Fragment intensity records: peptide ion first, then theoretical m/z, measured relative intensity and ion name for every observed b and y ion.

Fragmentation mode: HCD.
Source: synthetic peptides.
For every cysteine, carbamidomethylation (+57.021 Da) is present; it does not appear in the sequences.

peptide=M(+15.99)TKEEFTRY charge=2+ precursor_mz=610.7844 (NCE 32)
[182.081, 3] "y1"
[249.090, 13] "b2"
[338.182, 4] "y2"
[377.185, 2] "b3"
[439.230, 9] "y3"
[486.743, 29] "y7^2+"
[506.228, 5] "b4"
[520.247, 13] "b8^2+"
[537.267, 10] "y8^2+"
[586.298, 26] "y4"
[635.271, 3] "b5"
[715.341, 49] "y5"
[782.339, 2] "b6"
[844.384, 100] "y6"
[883.387, 1] "b7"
[972.479, 45] "y7"
[1073.526, 13] "y8"

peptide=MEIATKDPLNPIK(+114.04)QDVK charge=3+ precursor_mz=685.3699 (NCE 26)
[147.113, 10] "y1"
[246.181, 21] "y2"
[261.090, 79] "b2"
[361.208, 3] "y3"
[374.174, 17] "b3"
[443.721, 7] "b8^2+"
[445.212, 7] "b4"
[471.274, 64] "y7^2+"
[489.267, 7] "y4"
[500.263, 4] "b9^2+"
[528.296, 17] "y8^2+"
[546.259, 4] "b5"
[557.284, 8] "b10^2+"
[605.810, 3] "b11^2+"
[633.364, 9] "y10^2+"
[674.354, 3] "b6"
[690.878, 3] "y11^2+"
[731.405, 31] "y5"
[754.925, 11] "y12^2+"
[783.421, 2] "b13^2+"
[789.381, 19] "b7"
[805.449, 29] "y13^2+"
[840.968, 74] "y14^2+"
[844.489, 7] "y6"
[886.434, 5] "b8"
[897.510, 100] "y15^2+"
[904.964, 8] "b15^2+"
[941.541, 66] "y7"
[954.498, 2] "b16^2+"
[962.031, 21] "y16^2+"
[999.518, 18] "b9"
[1055.584, 18] "y8"
[1113.561, 23] "b10"
[1265.721, 11] "y10"
[1380.748, 2] "y11"

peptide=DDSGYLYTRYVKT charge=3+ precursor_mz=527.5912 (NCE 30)
[120.066, 31] "y1"
[231.061, 100] "b2"
[248.160, 40] "y2"
[318.093, 9] "b3"
[375.115, 6] "b4"
[384.224, 3] "y6^2+"
[465.756, 27] "y7^2+"
[522.298, 48] "y8^2+"
[603.830, 23] "y9^2+"
[632.340, 42] "y10^2+"
[675.856, 77] "y11^2+"
[731.354, 4] "b12^2+"
[733.370, 8] "y12^2+"
[767.441, 27] "y6"
[930.504, 42] "y7"
[1043.588, 13] "y8"

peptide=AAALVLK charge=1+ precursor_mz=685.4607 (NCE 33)
[143.081, 6] "b2"
[147.113, 18] "y1"
[214.119, 64] "b3"
[260.197, 29] "y2"
[327.203, 100] "b4"
[359.265, 25] "y3"
[426.271, 59] "b5"
[472.349, 11] "y4"
[539.355, 6] "b6"
[543.386, 9] "y5"
[614.424, 2] "y6"

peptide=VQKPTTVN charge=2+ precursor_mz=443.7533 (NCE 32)
[133.061, 100] "y1"
[228.134, 30] "b2"
[232.129, 12] "y2"
[356.229, 4] "b3"
[531.277, 34] "y5"
[655.377, 17] "b6"
[659.372, 56] "y6"
[754.446, 9] "b7"
[787.431, 8] "y7"

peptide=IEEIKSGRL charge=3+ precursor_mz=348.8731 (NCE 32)
[132.102, 2] "y1"
[243.134, 7] "b2"
[280.679, 13] "y5^2+"
[337.221, 8] "y6^2+"
[345.224, 13] "y3"
[372.177, 3] "b3"
[432.257, 100] "y4"
[457.259, 15] "b8^2+"
[466.264, 6] "y8^2+"
[560.352, 85] "y5"
[673.436, 26] "y6"